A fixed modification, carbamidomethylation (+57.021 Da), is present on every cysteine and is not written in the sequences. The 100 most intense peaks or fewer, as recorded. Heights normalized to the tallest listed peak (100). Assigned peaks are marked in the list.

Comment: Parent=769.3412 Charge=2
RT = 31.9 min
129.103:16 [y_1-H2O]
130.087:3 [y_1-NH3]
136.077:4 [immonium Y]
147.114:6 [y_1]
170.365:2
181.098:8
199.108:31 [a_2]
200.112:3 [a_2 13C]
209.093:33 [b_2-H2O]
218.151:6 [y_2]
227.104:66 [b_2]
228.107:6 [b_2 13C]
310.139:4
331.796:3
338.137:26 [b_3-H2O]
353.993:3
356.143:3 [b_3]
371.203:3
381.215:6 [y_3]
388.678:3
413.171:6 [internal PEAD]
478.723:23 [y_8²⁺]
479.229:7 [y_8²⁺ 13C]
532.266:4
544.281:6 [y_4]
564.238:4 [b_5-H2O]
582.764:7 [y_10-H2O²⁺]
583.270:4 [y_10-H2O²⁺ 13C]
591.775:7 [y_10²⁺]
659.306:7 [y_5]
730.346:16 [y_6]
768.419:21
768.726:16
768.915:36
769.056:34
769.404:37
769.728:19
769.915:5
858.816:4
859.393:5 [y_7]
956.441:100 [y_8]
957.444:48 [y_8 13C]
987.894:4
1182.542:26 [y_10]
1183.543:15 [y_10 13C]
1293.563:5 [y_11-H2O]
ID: EPEPEPEADYYAK
Estimated confidence: confident, 99%
Formula: C69H96N14O26; Theoretical neutral mass: 1536.6620 Da; Mass error: +3.8 ppm; Bonds covered: 10 of 12; Source protein: Transforming growth factor beta-1 proprotein (TGFB1, P01137); Residues: 94-106; Neutral mass: 1536.668 Da; Stretches of unproven order: E1-P2, P4-E5

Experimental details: Derived from Homo sapiens. Frag. method: HCD.